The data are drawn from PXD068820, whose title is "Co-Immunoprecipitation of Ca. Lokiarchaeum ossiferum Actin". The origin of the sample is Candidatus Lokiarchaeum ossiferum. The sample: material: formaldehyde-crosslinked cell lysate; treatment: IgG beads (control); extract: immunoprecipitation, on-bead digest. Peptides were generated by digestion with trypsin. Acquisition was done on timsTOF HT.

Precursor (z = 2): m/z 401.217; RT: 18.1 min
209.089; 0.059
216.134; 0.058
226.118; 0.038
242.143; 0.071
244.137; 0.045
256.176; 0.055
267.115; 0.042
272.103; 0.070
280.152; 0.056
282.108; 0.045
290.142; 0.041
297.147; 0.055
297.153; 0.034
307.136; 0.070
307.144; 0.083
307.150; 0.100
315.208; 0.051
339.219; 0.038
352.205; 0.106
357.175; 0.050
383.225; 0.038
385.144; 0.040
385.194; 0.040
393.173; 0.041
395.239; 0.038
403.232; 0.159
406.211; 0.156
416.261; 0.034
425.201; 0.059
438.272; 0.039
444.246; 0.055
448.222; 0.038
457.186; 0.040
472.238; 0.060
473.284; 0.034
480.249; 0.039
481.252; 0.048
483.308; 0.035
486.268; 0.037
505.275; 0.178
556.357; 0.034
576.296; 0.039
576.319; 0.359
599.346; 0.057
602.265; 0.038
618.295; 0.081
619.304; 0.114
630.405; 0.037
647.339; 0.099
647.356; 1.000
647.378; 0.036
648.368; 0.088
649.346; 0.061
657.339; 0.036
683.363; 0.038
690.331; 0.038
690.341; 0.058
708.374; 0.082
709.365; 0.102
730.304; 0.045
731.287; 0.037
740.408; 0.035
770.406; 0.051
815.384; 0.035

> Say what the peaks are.
y2 307.144
y3 406.211
y4 505.275
y5 576.319
y6 647.356
b3 226.118
b4 297.153
y5-NH3++ 280.152
internal-PAAVV 438.272

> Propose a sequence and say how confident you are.
GPAAVVC[Carbamidomethyl]K
Confidence: very high, 99%
Alternative assignments: none in contention

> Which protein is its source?
1-deoxy-D-xylulose-5-phosphate synthase (NEF87_004248, A0ABY6HWR4), residues 249 to 256.

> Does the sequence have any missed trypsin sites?
Missed cleavages: none.

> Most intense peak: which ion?
m/z 647.356 is due to y6, that is, the last 6 residues (AAVVCK), charge 1+.